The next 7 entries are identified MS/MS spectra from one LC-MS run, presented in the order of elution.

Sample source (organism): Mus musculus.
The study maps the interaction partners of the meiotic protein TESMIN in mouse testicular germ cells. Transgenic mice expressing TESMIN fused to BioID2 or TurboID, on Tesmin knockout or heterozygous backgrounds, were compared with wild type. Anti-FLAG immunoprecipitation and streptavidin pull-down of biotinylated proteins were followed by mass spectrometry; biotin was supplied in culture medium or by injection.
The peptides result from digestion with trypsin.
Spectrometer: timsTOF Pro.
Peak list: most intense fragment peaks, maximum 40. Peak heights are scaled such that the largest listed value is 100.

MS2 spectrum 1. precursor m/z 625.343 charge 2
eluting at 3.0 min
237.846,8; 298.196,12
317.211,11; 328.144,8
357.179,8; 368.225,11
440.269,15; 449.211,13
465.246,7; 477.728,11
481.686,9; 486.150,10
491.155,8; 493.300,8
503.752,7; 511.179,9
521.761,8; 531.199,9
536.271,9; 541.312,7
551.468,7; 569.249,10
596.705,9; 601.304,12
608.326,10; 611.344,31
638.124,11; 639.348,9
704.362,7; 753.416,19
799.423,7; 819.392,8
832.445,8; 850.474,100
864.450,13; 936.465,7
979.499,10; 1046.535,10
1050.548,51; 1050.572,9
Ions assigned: y6 = 611.344; y8 = 753.416; y9 = 850.474; y10 = 979.499; y11 = 1050.548; b7 = 639.348; b9 = 864.450; y4-18 = 368.225
Sequence: AKAEPAAPQAPAK
Probability correct: 90%
Modifications: none
Calculated mass: 1248.6826 Da
Organism: Mus musculus
Residues the ladder does not order: A1-K2, P8-Q9, A10-K13

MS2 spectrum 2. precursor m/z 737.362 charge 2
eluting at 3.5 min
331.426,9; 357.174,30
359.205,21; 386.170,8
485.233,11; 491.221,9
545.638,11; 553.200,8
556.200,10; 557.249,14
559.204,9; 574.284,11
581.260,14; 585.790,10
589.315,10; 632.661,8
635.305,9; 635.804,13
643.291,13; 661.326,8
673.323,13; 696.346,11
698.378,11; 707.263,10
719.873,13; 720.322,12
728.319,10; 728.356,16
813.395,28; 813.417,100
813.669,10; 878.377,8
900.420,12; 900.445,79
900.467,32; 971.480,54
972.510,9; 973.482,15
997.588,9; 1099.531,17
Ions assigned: y3 = 359.205; y8 = 813.417; y9 = 900.445; y10 = 971.480; y11 = 1099.531; b6 = 574.284; b7 = 661.326; y13-18^2 = 635.305; y13-17^2 = 635.804; b4-18 = 357.174; b5-18 = 485.233; b6-17 = 557.249; p-18^2 = 728.356
Sequence: VSTSQASPQSAASPR
Probability correct: 90%
Modifications: none
Calculated mass: 1472.7219 Da
Organism: Mus musculus
Residues the ladder does not order: V1-S4, P8-A12, S13-R15

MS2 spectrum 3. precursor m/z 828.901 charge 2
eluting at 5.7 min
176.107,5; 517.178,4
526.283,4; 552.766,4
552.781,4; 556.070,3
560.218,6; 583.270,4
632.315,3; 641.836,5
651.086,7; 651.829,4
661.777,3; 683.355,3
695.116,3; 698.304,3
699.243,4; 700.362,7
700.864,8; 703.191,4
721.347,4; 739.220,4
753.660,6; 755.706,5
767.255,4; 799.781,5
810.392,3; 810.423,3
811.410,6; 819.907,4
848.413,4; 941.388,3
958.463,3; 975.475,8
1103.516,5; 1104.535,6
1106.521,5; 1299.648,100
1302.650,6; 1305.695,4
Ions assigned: y5 = 632.315; y8 = 975.475; y9 = 1103.516; y11 = 1299.648; b7 = 810.392; y8-17 = 958.463; p-18^2 = 819.907
Sequence: EEVPVQQSQDEQIK
Probability correct: 90%
Modifications: none
Calculated mass: 1655.8002 Da
Organism: Mus musculus
Residues the ladder does not order: E1-V3, P4-V5, S8-Q9, D10-K14

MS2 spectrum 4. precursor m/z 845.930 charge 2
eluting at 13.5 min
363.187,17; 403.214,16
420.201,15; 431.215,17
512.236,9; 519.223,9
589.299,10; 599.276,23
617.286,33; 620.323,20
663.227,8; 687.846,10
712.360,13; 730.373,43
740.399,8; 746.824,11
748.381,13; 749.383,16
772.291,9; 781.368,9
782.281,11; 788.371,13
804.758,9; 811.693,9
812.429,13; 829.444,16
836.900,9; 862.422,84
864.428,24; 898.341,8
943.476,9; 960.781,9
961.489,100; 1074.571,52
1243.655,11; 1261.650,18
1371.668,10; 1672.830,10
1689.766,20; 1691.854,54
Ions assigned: y3 = 363.187; y4 = 420.201; y6 = 620.323; y7 = 748.381; y8 = 862.422; y9 = 961.489; y10 = 1074.571; b4 = 431.215; b5 = 617.286; b6 = 730.373; b7 = 829.444; b8 = 943.476; y12-18 = 1371.668; b5-18 = 599.276; b6-18 = 712.360; a4 = 403.214; a5 = 589.299
Sequence: TSIEWIVNQTVGSEK
Probability correct: 99%
Modifications: none
Calculated mass: 1689.8574 Da
Organism: Mus musculus
Residues the ladder does not order: T1-E4, T10-V11, S13-K15

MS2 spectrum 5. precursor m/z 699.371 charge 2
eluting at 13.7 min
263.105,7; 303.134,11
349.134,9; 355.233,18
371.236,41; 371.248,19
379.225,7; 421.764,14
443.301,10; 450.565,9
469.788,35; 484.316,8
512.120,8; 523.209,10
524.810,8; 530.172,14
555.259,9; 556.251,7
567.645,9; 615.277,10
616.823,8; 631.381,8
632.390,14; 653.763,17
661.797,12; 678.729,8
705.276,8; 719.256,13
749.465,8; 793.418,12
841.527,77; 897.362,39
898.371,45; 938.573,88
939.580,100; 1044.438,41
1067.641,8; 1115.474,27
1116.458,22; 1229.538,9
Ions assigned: y3 = 371.236; y4 = 484.316; y5 = 631.381; y7 = 841.527; y8 = 938.573; y8^2 = 469.788; y8+i = 939.580
Sequence: DDTQPPLFIPVR
Probability correct: 90%
Modifications: none
Calculated mass: 1396.7351 Da
Organism: Mus musculus
Residues the ladder does not order: D1-Q4, P6-L7, P10-R12

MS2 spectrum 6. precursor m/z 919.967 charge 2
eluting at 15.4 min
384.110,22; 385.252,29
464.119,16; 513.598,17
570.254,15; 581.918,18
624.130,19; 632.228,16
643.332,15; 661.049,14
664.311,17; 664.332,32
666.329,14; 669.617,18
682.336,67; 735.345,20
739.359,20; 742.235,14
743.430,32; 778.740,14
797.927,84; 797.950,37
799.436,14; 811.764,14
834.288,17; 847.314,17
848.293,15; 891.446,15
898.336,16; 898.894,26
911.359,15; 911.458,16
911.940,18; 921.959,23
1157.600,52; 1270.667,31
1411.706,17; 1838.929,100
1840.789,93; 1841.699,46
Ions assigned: y3 = 385.252; y7 = 743.430; y12 = 1157.600; y13 = 1270.667; y16^2 = 797.950; b6 = 682.336; b7 = 739.359; b6-18 = 664.332; p-17^2 = 911.458; p = 1838.929
Sequence: EDPLNLGGGGWASSIPLR
Probability correct: 90%
Modifications: none
Calculated mass: 1837.9323 Da
Organism: Mus musculus
Residues the ladder does not order: E1-D2, P3-N5, G8-W11, A12-I15, P16-R18

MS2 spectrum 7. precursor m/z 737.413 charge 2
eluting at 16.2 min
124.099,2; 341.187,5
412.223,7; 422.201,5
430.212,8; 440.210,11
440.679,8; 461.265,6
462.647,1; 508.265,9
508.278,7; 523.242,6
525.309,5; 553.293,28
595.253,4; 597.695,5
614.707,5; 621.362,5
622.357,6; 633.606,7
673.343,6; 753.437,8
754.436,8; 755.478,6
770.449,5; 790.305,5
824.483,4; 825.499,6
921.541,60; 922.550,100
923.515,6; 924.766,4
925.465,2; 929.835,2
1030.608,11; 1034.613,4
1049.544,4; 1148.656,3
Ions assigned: y7 = 753.437; y8 = 824.483; y9 = 921.541; y9^2 = 461.265; y10 = 1034.613; y11 = 1148.656; b4 = 440.210; b5 = 553.293; b4-18 = 422.201
Sequence: (pyro)-QLTNIPAPILEGPK
Probability correct: 90%
Modifications: cyclisation to pyroglutamate on the N-terminus
Calculated mass: 1472.8239 Da
Organism: Mus musculus
Residues the ladder does not order: Q1-T3, P8-K14